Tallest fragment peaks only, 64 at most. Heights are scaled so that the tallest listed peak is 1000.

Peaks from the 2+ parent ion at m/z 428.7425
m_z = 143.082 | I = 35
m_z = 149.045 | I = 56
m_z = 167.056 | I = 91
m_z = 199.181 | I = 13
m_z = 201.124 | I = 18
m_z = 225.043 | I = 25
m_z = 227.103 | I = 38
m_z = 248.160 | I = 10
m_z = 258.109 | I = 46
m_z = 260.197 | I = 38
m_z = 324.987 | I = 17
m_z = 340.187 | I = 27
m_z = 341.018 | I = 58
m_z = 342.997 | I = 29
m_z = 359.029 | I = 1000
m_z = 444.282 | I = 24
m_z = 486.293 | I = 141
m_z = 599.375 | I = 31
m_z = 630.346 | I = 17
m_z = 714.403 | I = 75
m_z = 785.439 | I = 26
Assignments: 260.197 is y2 +IK, 486.293 is y4 +PE, 599.375 is y5 +I, 714.403 is y6 +D, 785.439 is y7 +A, 143.082 is b2 +AA, 258.109 is b3 +D, 340.187 is IPE internal
Proposed sequence: AADIPEIK
Probability: 0.99
Runners-up: -
Mass error: +0.3 ppm; Matched intensity: 23%; Bond coverage: 5 of 7; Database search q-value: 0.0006; Neutral mass: 855.470 Da; Specificity: one end was not made by the enzyme; Order not shown by the fragments: P5-E6, I7-K8

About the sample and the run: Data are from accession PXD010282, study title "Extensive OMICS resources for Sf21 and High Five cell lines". The study's record names Spodoptera frugiperda and Trichoplusia ni. The sample: strain: High Five; material: cells; extract: tryptic peptides, high pH reversed-phase prefractionated; method: MaxQuant Andromeda peak list, HCD FTMS. Proteolysis: trypsin. These are deconvoluted peaks, so an ion of higher charge, the precursor included, can appear at its 1+ m/z.